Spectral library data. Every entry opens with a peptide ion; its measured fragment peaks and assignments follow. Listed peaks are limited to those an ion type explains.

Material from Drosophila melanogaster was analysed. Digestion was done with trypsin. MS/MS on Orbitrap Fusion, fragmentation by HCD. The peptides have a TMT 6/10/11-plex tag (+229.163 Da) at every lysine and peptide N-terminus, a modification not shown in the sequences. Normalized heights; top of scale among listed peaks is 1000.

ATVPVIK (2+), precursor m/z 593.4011
1) mz 197.128 abund 39 <int VP>
2) mz 230.170 abund 484 <tag ion>
3) mz 273.212 abund 117 <a1>
4) mz 301.207 abund 197 <b1>
5) mz 374.259 abund 62 <a2>
6) mz 376.275 abund 349 <y1>
7) mz 384.244 abund 42 <b2-H2O>
8) mz 402.254 abund 467 <b2>
9) mz 473.327 abund 198 <a3>
10) mz 483.312 abund 89 <b3-H2O>
11) mz 489.359 abund 212 <y2>
12) mz 501.322 abund 485 <b3>
13) mz 584.395 abund 41 <precursor-H2O^2+>
14) mz 588.427 abund 52 <y3>
15) mz 669.448 abund 37 <a5>
16) mz 685.480 abund 1000 <y4>
17) mz 697.443 abund 141 <b5>
18) mz 784.548 abund 109 <y5>
19) mz 810.528 abund 89 <b6>
20) mz 885.596 abund 117 <y6>
Estimated confidence: 99%

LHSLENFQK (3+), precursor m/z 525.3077
1) mz 120.081 abund 266 <imm. F>
2) mz 230.170 abund 477 <tag ion>
3) mz 240.660 abund 542 <b2^2+>
4) mz 275.171 abund 423 <b3-H2O^2+>
5) mz 284.176 abund 775 <b3^2+>
6) mz 315.259 abund 126 <a1>
7) mz 331.713 abund 162 <b4-H2O^2+>
8) mz 340.718 abund 167 <b4^2+>
9) mz 343.254 abund 401 <b1>
10) mz 376.276 abund 1000 <y1>
11) mz 405.240 abund 345 <b5^2+>
12) mz 452.318 abund 118 <a2>
13) mz 453.747 abund 79 <b6-NH3^2+>
14) mz 462.261 abund 250 <b6^2+>
15) mz 480.313 abund 654 <b2>
16) mz 486.324 abund 96 <y2-H2O>
17) mz 487.308 abund 428 <y2-NH3>
18) mz 504.335 abund 832 <y2>
19) mz 535.796 abund 68 <b7^2+>
20) mz 539.351 abund 109 <a3>
21) mz 549.335 abund 314 <b3-H2O>
22) mz 567.346 abund 749 <b3>
23) mz 651.404 abund 383 <y3>
24) mz 652.435 abund 69 <a4>
25) mz 680.430 abund 181 <b4>
26) mz 748.420 abund 92 <y4-NH3>
27) mz 765.447 abund 252 <y4>
28) mz 809.473 abund 183 <b5>
29) mz 877.463 abund 125 <y5-NH3>
30) mz 894.490 abund 110 <y5>
31) mz 923.516 abund 140 <b6>
Estimated confidence: 99%

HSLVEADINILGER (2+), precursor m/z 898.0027
1) mz 175.119 abund 275 <y1>
2) mz 228.134 abund 84 <int IN>
3) mz 230.170 abund 1000 <tag ion>
4) mz 339.234 abund 225 <a1>
5) mz 341.218 abund 59 <int INI>
6) mz 344.156 abund 70 <y3-NH3>
7) mz 361.183 abund 77 <y3>
8) mz 367.229 abund 390 <b1>
9) mz 426.266 abund 74 <a2>
10) mz 454.261 abund 335 <b2>
11) mz 457.241 abund 71 <y4-NH3>
12) mz 474.267 abund 82 <y4>
13) mz 491.264 abund 283 <b7^2+>
14) mz 539.351 abund 75 <a3>
15) mz 549.335 abund 77 <b3-H2O>
16) mz 567.345 abund 259 <b3>
17) mz 587.351 abund 59 <y5>
18) mz 666.414 abund 201 <b4>
19) mz 684.368 abund 71 <y6-NH3>
20) mz 701.395 abund 77 <y6>
21) mz 795.457 abund 152 <b5>
22) mz 814.479 abund 816 <y7>
23) mz 866.494 abund 71 <b6>
24) mz 929.506 abund 77 <y8>
25) mz 981.521 abund 383 <b7>
26) mz 1000.543 abund 219 <y9>
27) mz 1094.605 abund 59 <b8>
28) mz 1129.585 abund 200 <y10>
29) mz 1208.648 abund 149 <b9>
30) mz 1228.654 abund 192 <y11>
31) mz 1341.738 abund 135 <y12>
32) mz 1428.770 abund 338 <y13>
Estimated confidence: 99%

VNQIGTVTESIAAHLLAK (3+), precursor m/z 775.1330
1) mz 209.103 abund 86 <int AH>
2) mz 223.155 abund 105 <int HL-CO>
3) mz 230.170 abund 499 <tag ion>
4) mz 251.150 abund 142 <int HL>
5) mz 280.140 abund 74 <int AAH>
6) mz 301.244 abund 80 <a1>
7) mz 322.187 abund 82 <int AHL>
8) mz 329.238 abund 125 <b1>
9) mz 376.275 abund 574 <y1>
10) mz 405.773 abund 115 <y5^2+>
11) mz 447.313 abund 594 <y2>
12) mz 560.397 abund 1000 <y3>
13) mz 571.340 abund 199 <b3>
14) mz 673.481 abund 678 <y4>
15) mz 684.424 abund 164 <b4>
16) mz 741.445 abund 137 <b5>
17) mz 810.540 abund 355 <y5>
18) mz 824.484 abund 78 <b6-H2O>
19) mz 825.466 abund 66 <b6-NH3>
20) mz 842.494 abund 219 <b6>
21) mz 881.577 abund 185 <y6>
22) mz 941.561 abund 243 <b7>
23) mz 952.614 abund 182 <y7>
24) mz 1042.610 abund 68 <b8>
25) mz 1171.653 abund 80 <b9>
26) mz 1240.673 abund 120 <b10-H2O>
27) mz 1241.662 abund 135 <b10-NH3>
28) mz 1258.683 abund 141 <b10>
29) mz 1442.803 abund 102 <b12>
30) mz 1513.840 abund 105 <b13>
31) mz 1514.838 abund 143 <b13 isotope>
Estimated confidence: 99%

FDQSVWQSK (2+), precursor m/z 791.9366
1) mz 230.170 abund 1000 <tag ion>
2) mz 349.243 abund 90 <a1>
3) mz 376.275 abund 264 <y1>
4) mz 377.238 abund 122 <b1>
5) mz 463.307 abund 343 <y2>
6) mz 492.264 abund 463 <b2>
7) mz 574.338 abund 46 <y3-NH3>
8) mz 591.365 abund 203 <y3>
9) mz 592.328 abund 56 <a3>
10) mz 620.322 abund 178 <b3>
11) mz 679.360 abund 90 <a4>
12) mz 689.344 abund 49 <b4-H2O>
13) mz 707.354 abund 316 <b4>
14) mz 760.417 abund 58 <y4-NH3>
15) mz 777.444 abund 310 <y4>
16) mz 778.430 abund 109 <a5>
17) mz 788.411 abund 50 <b5-H2O>
18) mz 806.423 abund 303 <b5>
19) mz 876.513 abund 87 <y5>
20) mz 963.544 abund 92 <y6>
21) mz 992.502 abund 130 <b6>
22) mz 1074.576 abund 53 <y7-NH3>
23) mz 1091.603 abund 101 <y7>
24) mz 1120.560 abund 126 <b7>
25) mz 1206.630 abund 70 <y8>
Estimated confidence: 99%

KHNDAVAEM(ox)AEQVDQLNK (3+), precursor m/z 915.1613
1) mz 230.170 abund 699 <tag ion>
2) mz 376.276 abund 291 <y1>
3) mz 477.282 abund 1000 <b4^2+>
4) mz 490.319 abund 525 <y2>
5) mz 512.801 abund 630 <b5^2+>
6) mz 562.335 abund 595 <b6^2+>
7) mz 587.428 abund 151 <b1>
8) mz 597.853 abund 478 <b7^2+>
9) mz 603.403 abund 314 <y3>
10) mz 662.375 abund 630 <b8^2+>
11) mz 714.434 abund 214 <y4-NH3>
12) mz 731.461 abund 366 <y4>
13) mz 735.893 abund 182 <b9^2+>
14) mz 771.411 abund 111 <b10^2+>
15) mz 835.932 abund 133 <b11^2+>
16) mz 846.489 abund 578 <y5>
17) mz 945.557 abund 292 <y6>
18) mz 953.557 abund 270 <b4>
19) mz 1024.595 abund 145 <b5>
20) mz 1056.588 abund 102 <y7-NH3>
21) mz 1073.615 abund 158 <y7>
22) mz 1123.663 abund 157 <b6>
23) mz 1194.699 abund 102 <b7>
24) mz 1202.658 abund 102 <y8>
25) mz 1323.744 abund 99 <b8>
Estimated confidence: 99%